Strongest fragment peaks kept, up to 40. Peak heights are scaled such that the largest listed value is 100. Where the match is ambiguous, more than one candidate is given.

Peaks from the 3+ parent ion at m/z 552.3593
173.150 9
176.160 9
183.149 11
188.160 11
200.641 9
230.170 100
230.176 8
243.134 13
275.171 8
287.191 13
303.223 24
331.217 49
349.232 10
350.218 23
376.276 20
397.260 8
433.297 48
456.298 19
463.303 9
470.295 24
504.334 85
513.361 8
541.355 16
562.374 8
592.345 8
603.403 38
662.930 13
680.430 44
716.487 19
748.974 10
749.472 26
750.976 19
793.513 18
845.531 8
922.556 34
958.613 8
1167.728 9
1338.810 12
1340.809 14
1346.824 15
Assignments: {"y(1)": 376.276, "y(2)": 433.297, "y(3)": 504.334, "y(4)": 603.403, "y(5)": 716.487, "y(6)": 845.531, "y(7)": 958.613, "y(10)++": 662.930, "b(1)": 331.217, "b(3)": 541.355, "b(4)++": 349.232, "b(6)++": 470.295, "b(4)-NH3": 680.430, "b(5)-NH3": 793.513, "b(5)-NH3++": 397.260, "b(6)-NH3": 922.556, "a(1)": 303.223, "a(3)": 513.361, "int LE": 243.134, "tag ion": 230.170}
Best candidate: [TMT6plex]-TPIRLELVAGK[TMT6plex]
Certainty: 99%
Other possibilities: none
Mods: a TMT 6/10/11-plex tag on the N-terminus and a TMT 6/10/11-plex tag on K11 | Molecular formula: C70[13C]8H137N17[15N]2O19 | Calculated mass: 1654.0547 Da | Matched intensity: 70% | Bond coverage: 9 of 10 | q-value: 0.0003 | Protein: CDGSH iron-sulfur domain-containing protein 3, mitochondrial (Cisd3, B1AR13) | Residues: 55-65 | Protein's organism: Mus musculus | Residues the ladder does not order: P2-I3

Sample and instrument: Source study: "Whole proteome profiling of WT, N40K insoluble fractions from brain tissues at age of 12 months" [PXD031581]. Organism: Mus musculus. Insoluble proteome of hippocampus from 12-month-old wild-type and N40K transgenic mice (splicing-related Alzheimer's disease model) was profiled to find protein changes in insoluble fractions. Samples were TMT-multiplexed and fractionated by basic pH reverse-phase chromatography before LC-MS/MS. Sample details: run type: fraction series; material: hippocampus; time: 12 months of age; extract: RIPA-insoluble fraction (8 M urea, 2% SDS); tmt mix: wild type and N40K transgenic; fraction: 29. The digestion used trypsin. Spectra from Q Exactive HF, fragmentation method HCD.